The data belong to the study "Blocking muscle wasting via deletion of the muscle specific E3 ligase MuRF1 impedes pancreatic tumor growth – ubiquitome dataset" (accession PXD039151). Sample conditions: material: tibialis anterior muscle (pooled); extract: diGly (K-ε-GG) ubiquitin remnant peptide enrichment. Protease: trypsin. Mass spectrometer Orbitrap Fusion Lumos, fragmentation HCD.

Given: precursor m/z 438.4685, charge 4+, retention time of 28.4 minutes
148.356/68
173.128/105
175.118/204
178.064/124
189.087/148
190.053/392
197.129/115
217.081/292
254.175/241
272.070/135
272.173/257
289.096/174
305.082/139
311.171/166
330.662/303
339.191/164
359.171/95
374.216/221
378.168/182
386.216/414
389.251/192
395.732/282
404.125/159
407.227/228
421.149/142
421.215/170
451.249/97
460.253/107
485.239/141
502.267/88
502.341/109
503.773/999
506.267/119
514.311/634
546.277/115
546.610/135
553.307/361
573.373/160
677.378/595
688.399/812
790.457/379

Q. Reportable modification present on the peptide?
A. Yes: carbamidomethylation on C1 and a diglycine remnant of ubiquitin on K4.

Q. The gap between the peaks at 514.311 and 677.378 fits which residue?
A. Subtraction gives 163.067, which matches the residue mass of tyrosine (Y) (163.063).

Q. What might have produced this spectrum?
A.
  C[Carbamidomethyl]QDK[GG]VSELYKNPR (firm, 99%)

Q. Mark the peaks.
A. 175.118 (y1 +R), 272.173 (y2 +P), 386.216 (y3 +N), 514.311 (y4 +K), 677.378 (y5 +Y), 339.191 (y5^2+), 790.457 (y6 +L), 395.732 (y6^2+), 460.253 (y7^2+ +E), 503.773 (y8^2+ +S), 553.307 (y9^2+ +V), 289.096 (b2 +C[Carbamidomethyl]Q), 404.125 (b3 +D), 451.249 (y7-18^2+), 272.070 (b2-17), 189.087 (int SE-28), 217.081 (int SE)

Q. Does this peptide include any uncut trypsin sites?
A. 1 left uncut: after K10.